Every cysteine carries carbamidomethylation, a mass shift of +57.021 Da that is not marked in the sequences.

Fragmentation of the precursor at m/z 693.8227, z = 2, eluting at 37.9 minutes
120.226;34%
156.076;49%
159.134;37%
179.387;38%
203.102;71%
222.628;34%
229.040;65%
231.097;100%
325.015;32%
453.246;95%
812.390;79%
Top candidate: TESSGIETEPTVH (confidence 90%)
Mods: none
Calculated monoisotopic mass: 1385.6311 Da
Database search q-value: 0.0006
Taxon: Homo sapiens
Order not fixed by the main ion series: T1-E2, S3-I6, E7-E9, P10-V12
Peak assignments: y1 at 156.076, y4 at 453.246, y7 at 812.390, b2 at 231.097, a2 at 203.102

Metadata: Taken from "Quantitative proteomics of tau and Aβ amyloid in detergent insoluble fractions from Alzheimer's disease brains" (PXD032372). Organism(s): Homo sapiens. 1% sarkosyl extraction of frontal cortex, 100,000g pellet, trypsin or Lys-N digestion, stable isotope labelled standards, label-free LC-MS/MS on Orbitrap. Conditions of this sample: material: frontal cortex; clinical group: Alzheimer's disease. Proteins were proteolysed with trypsin. Note that the data were acquired on Orbitrap Eclipse with HCD fragmentation.